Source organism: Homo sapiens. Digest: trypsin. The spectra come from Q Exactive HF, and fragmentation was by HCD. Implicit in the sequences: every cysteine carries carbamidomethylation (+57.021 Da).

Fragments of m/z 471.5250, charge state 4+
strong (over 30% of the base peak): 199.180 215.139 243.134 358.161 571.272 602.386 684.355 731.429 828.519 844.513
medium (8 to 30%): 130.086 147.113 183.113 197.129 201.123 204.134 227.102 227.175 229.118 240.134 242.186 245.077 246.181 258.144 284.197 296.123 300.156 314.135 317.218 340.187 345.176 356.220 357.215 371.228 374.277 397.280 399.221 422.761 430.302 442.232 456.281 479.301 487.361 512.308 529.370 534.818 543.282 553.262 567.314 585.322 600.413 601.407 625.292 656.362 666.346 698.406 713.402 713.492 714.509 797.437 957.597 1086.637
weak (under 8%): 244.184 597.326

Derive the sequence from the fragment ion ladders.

Precursor at m/z 471.5250 and 4+, hence neutral mass 1882.071 Da.

Beginning at water plus a proton (19.018), read the y ions from the C-terminus:
y1 147.113: +128.095 = K
y2 246.181: +99.068 = V
y3 374.277: +128.096 = K
y4 487.361: +113.084 = L/I
y5 602.386: +115.025 = D
y6 731.429: +129.043 = E
y7 844.513: +113.084 = L/I
y8 957.597: +113.084 = L/I
y9 1086.637: +129.040 = E
Subtract the last y ion from the whole peptide (MH+): 796.44 = a gap, left open

b series | from N-terminus | start H+ (1.007):
b2 258.144: +257.137 = a gap (could be E + K, or R + T, in either order)
b3 345.176: +87.032 = S
b4 442.232: +97.056 = P
b5 571.272: +129.040 = E
b6 684.355: +113.083 = L/I
b7 797.437: +113.082 = L/I

Together the steps give [257.137 Da]SPELLELLEDLKVK, with each open stretch written as its mass. I and L are not distinguished.

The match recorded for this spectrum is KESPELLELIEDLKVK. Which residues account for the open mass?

Gap 257.137 -> KE (257.138)
The whole peptide comes to 1882.066 Da, against 1882.071 measured.

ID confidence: 0.99
Ion assignments: 130.086 (y1-NH3), 147.113 (y1), 199.180 (int(LL-CO)), 201.123 (int(DL-CO)), 215.139 (int(EL-CO)), 227.102 (int(PE)), 227.175 (int(LL)), 229.118 (int(DL)), 240.134 (b2-H2O), 242.186 (int(LK)), 243.134 (int(EL)), 244.184 (y4++), 245.077 (int(ED)), 246.181 (y2), 258.144 (b2), 296.123 (int(ESP-H2O)), 314.135 (int(ESP)), 340.187 (int(PEL)), 345.176 (b3), 356.220 (int(ELL)), 357.215 (y6-H2O++), 358.161 (int(IED)), 374.277 (y3), 399.221 (b7++), 422.761 (y7++), 442.232 (b4), 456.281 (int(DLKV)), 479.301 (y8++), 487.361 (y4), 534.818 (y9-H2O++), 553.262 (b5-H2O), 571.272 (b5), 602.386 (y5), 656.362 (a6), 666.346 (b6-H2O), 684.355 (b6), 731.429 (y6), 797.437 (b7), 844.513 (y7), 957.597 (y8), 1086.637 (y9)